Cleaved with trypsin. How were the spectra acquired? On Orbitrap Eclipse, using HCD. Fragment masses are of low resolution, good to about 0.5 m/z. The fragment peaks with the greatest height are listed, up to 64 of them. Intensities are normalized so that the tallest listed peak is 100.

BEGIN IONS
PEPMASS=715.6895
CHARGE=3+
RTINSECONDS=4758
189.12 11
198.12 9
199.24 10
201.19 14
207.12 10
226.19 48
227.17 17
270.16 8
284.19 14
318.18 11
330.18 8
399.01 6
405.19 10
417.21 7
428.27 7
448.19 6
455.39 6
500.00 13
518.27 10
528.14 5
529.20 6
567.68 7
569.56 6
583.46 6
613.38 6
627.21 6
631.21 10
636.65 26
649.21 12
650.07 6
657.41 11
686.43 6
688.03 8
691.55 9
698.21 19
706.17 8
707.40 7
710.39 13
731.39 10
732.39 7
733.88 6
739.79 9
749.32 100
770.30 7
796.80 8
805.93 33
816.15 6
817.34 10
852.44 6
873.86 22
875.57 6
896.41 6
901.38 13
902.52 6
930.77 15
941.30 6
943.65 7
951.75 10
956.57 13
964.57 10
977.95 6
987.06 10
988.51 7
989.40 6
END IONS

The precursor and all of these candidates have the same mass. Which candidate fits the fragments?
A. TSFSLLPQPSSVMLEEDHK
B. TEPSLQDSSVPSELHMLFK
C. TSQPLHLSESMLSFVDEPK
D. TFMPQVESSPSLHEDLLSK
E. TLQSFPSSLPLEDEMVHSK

A.

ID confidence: 0.99
Assigned peaks:
b2	189.12
y2	284.19
b3-H2O	318.18
b4-H2O	405.19
b5-H2O	518.27
y4	528.14
y11++	636.65
y5	657.41
y13++	749.32
y6	770.30
b16++	873.86
y7	901.38
y7 isotope	902.52